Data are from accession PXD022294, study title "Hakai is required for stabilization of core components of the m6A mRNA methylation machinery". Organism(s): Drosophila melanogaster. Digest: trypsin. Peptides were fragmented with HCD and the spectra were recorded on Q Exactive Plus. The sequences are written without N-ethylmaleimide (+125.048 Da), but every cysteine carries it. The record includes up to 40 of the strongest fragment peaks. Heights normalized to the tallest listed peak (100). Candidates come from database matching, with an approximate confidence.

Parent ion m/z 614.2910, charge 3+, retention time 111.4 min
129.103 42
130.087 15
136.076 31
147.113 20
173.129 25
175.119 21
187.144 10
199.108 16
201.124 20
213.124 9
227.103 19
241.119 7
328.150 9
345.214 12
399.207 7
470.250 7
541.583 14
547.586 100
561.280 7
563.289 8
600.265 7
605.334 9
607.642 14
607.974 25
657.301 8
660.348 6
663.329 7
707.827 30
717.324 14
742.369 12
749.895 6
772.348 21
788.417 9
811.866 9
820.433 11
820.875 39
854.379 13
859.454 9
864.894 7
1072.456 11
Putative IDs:
#1 ISPETLQSMHGCSPTK, 99%
PTMs: only the fixed ones | Chemical formula: C77H125N21O27S2 | Bonds covered: 9 of 15 | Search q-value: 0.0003 | Species: Drosophila melanogaster | Measured neutral mass: 1839.851 Da
Fragment matches:
- 129.103: y1-H2O+
- 130.087: y1-NH3+
- 147.113: y1+
- 173.129: a2+
- 201.124: b2+
- 328.150: int(PET)
- 345.214: y3+
- 547.586: y14+++
- 657.301: y11++
- 707.827: y12++
- 717.324: y6+
- 772.348: y13++
- 811.866: y14-H2O++
- 820.875: y14++
- 854.379: y7+
- 1072.456: y9+